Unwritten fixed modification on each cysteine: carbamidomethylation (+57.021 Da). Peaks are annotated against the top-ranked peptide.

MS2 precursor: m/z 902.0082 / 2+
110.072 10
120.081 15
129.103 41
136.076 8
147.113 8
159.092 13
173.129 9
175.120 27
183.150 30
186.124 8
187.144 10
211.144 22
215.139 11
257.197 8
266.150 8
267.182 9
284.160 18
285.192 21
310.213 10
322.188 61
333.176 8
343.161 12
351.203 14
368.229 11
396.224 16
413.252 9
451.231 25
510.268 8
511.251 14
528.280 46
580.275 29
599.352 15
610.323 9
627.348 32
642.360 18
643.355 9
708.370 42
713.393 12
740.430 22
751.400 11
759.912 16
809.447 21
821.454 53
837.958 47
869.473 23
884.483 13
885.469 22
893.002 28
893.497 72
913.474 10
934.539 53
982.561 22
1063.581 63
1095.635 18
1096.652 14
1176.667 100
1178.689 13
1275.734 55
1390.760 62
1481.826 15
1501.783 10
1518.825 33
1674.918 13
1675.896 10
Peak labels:
175.120	y1
322.188	y2
451.231	y3
580.275	y4
708.370	y5
821.454	y6
934.539	y7
1063.581	y8
1176.667	y9
1275.734	y10
1390.760	y11
1518.825	y12
759.912	y12^2+
809.447	y13^2+
1674.918	y14
837.958	y14^2+
186.124	b2
285.192	b3
413.252	b4
528.280	b5
627.348	b6
740.430	b7
869.473	b8
982.561	b9
1095.635	b10
1481.826	b13
1501.783	y12-17
751.400	y12-17^2+
267.182	b3-18
396.224	b4-17
510.268	b5-18
511.251	b5-17
610.323	b6-17
257.197	a3
599.352	a6
893.002	prec-18^2+
893.497	prec-17^2+
343.161	internal VQD
120.081	imm. F
Leading candidate: KGVQDVLEILKEEFR [very strong, 99%]
Monoisotopic mass: 1801.9938 Da | Precursor error: +4.5 ppm | Matched intensity: 77% | Protein match: 2-Hydroxyacid oxidase 1 (HAO1, Q9UJM8) | Location: 327-341 | Stretches of unproven order: none

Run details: The sample originates from Homo sapiens. Fragmentation was done with HCD.